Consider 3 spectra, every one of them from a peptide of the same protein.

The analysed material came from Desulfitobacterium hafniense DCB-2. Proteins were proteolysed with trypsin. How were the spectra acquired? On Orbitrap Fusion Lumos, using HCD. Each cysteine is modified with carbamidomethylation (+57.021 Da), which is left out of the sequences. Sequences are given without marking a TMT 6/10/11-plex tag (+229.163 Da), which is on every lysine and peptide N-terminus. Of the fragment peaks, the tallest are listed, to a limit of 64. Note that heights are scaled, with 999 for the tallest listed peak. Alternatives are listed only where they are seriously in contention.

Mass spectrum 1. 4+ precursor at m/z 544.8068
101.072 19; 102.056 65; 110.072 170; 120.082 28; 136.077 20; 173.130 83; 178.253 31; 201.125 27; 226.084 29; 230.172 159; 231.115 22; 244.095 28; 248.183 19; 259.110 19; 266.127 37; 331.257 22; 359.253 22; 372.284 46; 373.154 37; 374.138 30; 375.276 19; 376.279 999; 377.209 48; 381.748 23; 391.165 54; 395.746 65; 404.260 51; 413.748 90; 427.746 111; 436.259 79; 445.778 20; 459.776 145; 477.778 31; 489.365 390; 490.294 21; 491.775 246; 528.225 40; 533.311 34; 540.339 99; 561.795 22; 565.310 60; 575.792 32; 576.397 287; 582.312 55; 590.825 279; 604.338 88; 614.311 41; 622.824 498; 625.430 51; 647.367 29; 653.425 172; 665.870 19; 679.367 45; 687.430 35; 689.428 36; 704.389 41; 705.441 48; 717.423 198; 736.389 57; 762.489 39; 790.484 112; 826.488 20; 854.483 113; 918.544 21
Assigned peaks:
ion	m/z
y1 +K	376.279
y2 +I	489.365
y3 +S	576.397
y4 +E	705.441
b1 +M(ox)	377.209
b2 +I	490.294
b3 +N	604.338
b4 +L	717.423
b5 +H	854.483
b5++	427.746
b6++ +Q	491.775
b7++ +F	565.310
b8++ +D	622.824
b9++ +L	679.367
b10++ +N	736.389
y1-NH3	359.253
y4-H2O	687.430
b3-CH4SO	540.339
b4-CH4SO	653.425
b5-CH4SO	790.484
b6-CH4SO	918.544
b8-NH3++	614.311
a4	689.428
a5	826.488
internal SI-CO	173.130
internal SI	201.125
internal NE-H2O	226.084
internal NE	244.095
internal HQ	266.127
internal QFD	391.165
internal HQFD	528.225
imm. Q	101.072
imm. E	102.056
imm. H	110.072
imm. F	120.082
whole tag	230.172
Candidates:
- M(ox)INLHQFDLNESIK, confident

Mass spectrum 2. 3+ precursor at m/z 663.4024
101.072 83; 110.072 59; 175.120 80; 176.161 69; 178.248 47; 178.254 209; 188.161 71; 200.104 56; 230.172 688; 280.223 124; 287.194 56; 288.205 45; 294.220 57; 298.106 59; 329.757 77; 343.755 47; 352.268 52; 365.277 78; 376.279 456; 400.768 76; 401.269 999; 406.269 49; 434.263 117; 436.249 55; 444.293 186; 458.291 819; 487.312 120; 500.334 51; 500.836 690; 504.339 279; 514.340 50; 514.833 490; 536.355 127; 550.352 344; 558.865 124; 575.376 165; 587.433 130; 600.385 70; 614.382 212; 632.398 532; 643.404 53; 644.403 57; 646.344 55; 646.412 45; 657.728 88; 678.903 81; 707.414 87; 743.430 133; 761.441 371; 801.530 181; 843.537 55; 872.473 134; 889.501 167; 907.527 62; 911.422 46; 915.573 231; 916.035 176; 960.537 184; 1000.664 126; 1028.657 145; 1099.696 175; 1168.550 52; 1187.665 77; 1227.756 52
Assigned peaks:
ion	m/z
y1 +K	376.279
y2 +Q	504.339
y3 +A	575.376
y4 +G	632.398
y5 +E	761.441
y6 +Q	889.501
y7 +A	960.537
y9 +NL	1187.665
b1 +K	587.433
b1++	294.220
b2++ +V	343.755
b3 +D	801.530
b3++	401.269
b4 +N	915.573
b4++	458.291
b5 +L	1028.657
b5++	514.833
b6 +A	1099.696
b6++	550.352
b7 +Q	1227.756
b7++	614.382
b8++ +E	678.903
b9++ +G	707.414
y2-NH3	487.312
y5-H2O	743.430
y6-NH3	872.473
y6-H2O++	436.249
a5	1000.664
parent-NH3+++	657.728
internal AQ	200.104
imm. Q	101.072
whole tag	230.172
Candidates:
- KVDNLAQEGAQK, confident

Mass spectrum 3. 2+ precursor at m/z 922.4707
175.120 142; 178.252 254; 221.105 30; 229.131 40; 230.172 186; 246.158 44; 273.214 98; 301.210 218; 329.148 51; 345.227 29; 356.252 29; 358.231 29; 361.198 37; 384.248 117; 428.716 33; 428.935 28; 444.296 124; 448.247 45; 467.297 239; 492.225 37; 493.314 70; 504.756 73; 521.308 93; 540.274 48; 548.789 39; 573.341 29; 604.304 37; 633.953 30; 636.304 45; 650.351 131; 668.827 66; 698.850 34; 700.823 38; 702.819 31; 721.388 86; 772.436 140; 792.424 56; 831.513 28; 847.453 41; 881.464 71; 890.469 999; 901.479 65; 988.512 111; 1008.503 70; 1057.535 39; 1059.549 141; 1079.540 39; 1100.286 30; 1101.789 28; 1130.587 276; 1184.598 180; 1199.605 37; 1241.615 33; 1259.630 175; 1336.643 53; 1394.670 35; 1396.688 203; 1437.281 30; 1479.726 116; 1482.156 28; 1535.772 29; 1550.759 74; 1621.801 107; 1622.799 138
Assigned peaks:
ion	m/z
y1 +R	175.120
y2 +A	246.158
y3 +V	345.227
y4 +V	444.296
y5 +E	573.341
y7 +AQ	772.436
y8 +E	901.479
y9 +S	988.512
y10 +A	1059.549
y11 +A	1130.587
y12 +E	1259.630
y13 +H	1396.688
y13++	698.850
b1 +A	301.210
b2 +M(ox)	448.247
b10++	636.304
b11++ +E	700.823
y2-NH3	229.131
y12-H2O	1241.615
y14-CH4SO	1479.726
b2-CH4SO	384.248
b3-CH4SO	521.308
b4-CH4SO	650.351
b5-CH4SO	721.388
b6-CH4SO	792.424
b8-CH4SO	1008.503
b9-CH4SO	1079.540
b11-CH4SO	1336.643
a1	273.214
parent-CH4SO++	890.469
internal EAQ	329.148
whole tag	230.172
Candidates:
- AM(ox)HEAASEAQEVVAR, confident

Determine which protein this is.
Methyl-accepting chemotaxis sensory transducer (Dhaf_4393, B8FVJ6).

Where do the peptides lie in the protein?
MINLHQFDLNESIK (1-14), KVDNLAQEGAQK (225-236), AMHEAASEAQEVVAR (348-362).

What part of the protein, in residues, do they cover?
They account for 41 of the protein's 415 residues (10%).